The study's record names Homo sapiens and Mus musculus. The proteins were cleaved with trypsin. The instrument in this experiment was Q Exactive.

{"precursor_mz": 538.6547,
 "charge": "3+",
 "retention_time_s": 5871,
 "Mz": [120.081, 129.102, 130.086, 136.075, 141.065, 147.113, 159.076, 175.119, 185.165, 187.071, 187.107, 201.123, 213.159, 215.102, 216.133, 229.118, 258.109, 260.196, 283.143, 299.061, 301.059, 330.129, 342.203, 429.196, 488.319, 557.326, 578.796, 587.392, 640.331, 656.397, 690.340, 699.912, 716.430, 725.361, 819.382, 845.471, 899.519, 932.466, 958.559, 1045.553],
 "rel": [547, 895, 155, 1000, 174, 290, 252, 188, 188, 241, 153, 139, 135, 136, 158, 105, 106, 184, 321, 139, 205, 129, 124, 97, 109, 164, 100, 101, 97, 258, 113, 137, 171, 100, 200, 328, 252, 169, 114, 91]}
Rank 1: SKLVEVIEEVNKVK (0.99)
Elemental formula: C72H128N18O23
Calculated mass: 1612.9400 Da
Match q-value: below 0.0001
Protein match: Shootin-1 (SHTN1, A0MZ66)
Position in protein: 170-183
Residues whose order the peaks leave open: S1-K2, L3-E5, N11-V13
Explained peaks: 147.113 = y1, 488.319 = y4, 587.392 = y5, 716.430 = y6, 845.471 = y7, 958.559 = y8, 699.912 = y12(2+), 216.133 = b2, 557.326 = b5, 656.397 = b6, 129.102 = y1-H2O, 130.086 = y1-NH3, 342.203 = internal LVE